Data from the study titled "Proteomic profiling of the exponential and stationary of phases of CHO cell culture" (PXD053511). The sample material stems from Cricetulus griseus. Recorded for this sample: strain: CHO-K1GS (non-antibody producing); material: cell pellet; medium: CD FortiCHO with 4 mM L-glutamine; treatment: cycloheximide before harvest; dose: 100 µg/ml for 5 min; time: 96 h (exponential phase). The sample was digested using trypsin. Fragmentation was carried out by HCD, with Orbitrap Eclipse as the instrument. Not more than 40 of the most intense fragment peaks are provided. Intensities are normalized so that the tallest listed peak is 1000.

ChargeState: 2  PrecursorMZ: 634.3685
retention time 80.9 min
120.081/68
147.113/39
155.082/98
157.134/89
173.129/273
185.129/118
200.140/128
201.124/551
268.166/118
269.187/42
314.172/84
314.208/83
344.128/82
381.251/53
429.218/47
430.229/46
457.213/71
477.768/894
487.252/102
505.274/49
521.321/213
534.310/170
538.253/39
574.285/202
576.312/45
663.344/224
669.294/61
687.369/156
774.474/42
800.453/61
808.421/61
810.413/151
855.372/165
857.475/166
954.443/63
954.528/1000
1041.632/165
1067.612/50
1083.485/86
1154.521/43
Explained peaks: y1 = 147.11, internal-PG = 155.08, a2 = 173.13, b2 = 201.12, internal-LPG = 268.17, b3 = 314.21, internal-LLPG = 381.25, y4 = 430.23, y10²⁺ = 477.77, y5 = 487.25, y11²⁺ = 534.31, y6 = 574.29, y7 = 687.37, y8 = 800.45, y9 = 857.48, y10 = 954.53, y11 = 1067.61
Candidate: SLLPGLLSGPADK
Posterior probability: 0.99
Elemental formula: C57H98N14O18
Error: +3.2 ppm
Precursor neutral mass: 1266.722 Da